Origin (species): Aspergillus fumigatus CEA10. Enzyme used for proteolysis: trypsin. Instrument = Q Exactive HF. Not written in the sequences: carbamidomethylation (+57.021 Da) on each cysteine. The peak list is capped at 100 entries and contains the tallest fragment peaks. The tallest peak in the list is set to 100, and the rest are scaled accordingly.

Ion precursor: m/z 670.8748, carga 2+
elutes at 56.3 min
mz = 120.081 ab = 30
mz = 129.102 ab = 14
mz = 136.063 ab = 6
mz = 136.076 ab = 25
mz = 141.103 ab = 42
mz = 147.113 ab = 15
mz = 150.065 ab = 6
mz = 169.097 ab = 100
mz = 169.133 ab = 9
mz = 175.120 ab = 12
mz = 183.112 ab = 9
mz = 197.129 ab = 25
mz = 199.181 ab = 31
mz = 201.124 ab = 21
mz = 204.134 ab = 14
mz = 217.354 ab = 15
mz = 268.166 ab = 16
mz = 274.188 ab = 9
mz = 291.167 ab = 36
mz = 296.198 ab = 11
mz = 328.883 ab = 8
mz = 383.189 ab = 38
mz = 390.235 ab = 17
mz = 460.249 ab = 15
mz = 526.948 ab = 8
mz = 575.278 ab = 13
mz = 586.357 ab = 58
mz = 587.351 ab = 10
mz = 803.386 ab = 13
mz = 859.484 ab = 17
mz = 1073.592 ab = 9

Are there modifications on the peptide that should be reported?
No, none to report.

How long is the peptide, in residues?
14 amino acid residues.

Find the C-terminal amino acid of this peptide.
Lysine, K.

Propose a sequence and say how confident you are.
PAVDVSSVPVVSGK
Match probability: 99%

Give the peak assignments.
147.11: y1; 204.13: y2; 291.17: y3; 390.24: y4; 586.36: y6; 859.48: y9; 1073.59: y11; 169.10: b2; 268.17: b3; 383.19: b4; 129.10: y1-H2O; 141.10: a2; 169.13: VP-CO internal; 197.13: VP internal; 296.20: VPV internal

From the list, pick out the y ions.
y1, y2, y3, y4, y6, y9 and y11.